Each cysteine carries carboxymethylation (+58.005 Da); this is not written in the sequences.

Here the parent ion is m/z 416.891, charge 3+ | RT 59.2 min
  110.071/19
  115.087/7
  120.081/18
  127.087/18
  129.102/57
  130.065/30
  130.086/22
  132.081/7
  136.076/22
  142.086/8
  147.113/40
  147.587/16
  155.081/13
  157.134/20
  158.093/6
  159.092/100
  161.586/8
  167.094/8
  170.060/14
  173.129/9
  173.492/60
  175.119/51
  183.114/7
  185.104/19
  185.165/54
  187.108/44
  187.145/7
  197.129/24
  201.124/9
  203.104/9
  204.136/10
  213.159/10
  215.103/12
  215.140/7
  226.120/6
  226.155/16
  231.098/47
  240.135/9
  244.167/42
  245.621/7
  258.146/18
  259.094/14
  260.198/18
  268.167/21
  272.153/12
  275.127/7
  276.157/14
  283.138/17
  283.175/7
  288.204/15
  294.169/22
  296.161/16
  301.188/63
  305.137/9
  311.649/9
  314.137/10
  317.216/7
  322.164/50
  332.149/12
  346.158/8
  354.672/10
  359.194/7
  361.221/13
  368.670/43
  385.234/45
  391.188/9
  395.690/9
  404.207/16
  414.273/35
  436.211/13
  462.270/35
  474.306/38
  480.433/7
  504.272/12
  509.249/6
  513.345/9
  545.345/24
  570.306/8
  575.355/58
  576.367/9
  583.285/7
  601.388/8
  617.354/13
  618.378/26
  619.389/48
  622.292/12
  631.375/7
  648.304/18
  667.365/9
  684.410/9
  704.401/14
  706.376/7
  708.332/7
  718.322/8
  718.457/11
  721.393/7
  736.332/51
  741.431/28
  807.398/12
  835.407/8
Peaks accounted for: 147.113 y1, 244.167 y2, 301.188 y3, 414.273 y4, 513.345 y5, 684.410 y7, 741.431 y8, 185.104 b1, 322.164 b2, 161.586 b2^2, 283.138 b4^2, 622.292 b5, 311.649 b5^2, 736.332 b6, 368.670 b6^2, 835.407 b7, 129.102 y1-H2O, 130.086 y1-NH3, 226.155 y2-H2O, 305.137 b2-NH3, 245.621 b3-H2O^2, 718.322 b6-H2O, 294.169 a2, 268.167 LGP internal, 110.071 immonium H, 159.092 immonium W
Top hit: (fo)-RHWGGNVLGPK (confidence 90%)
Modifications: formylation on the N-terminus | Formula: C56H85N19O14 | Calculated monoisotopic mass: 1247.6523 Da | Bond coverage: 10 of 10 | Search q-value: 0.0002 | Measured neutral mass: 1247.651 Da | Order not shown by the fragments: none

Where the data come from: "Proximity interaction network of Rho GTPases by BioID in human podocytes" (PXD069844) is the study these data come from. Species of origin: Homo sapiens. Doxycycline-induced BirA-Rho GTPase, 50 uM biotin 16 h, RIPA lysis, streptavidin pulldown, gel stacking band, trypsin digestion, nanoLC 3 h gradient, Orbitrap Fusion HCD, Mascot search. Sample details: material: immortalized podocytes, streptavidin pulldown; treatment: BioID bait Cdc42; genotype: wild type. Peptides were produced with trypsin as the protease. Data acquired on Orbitrap Fusion.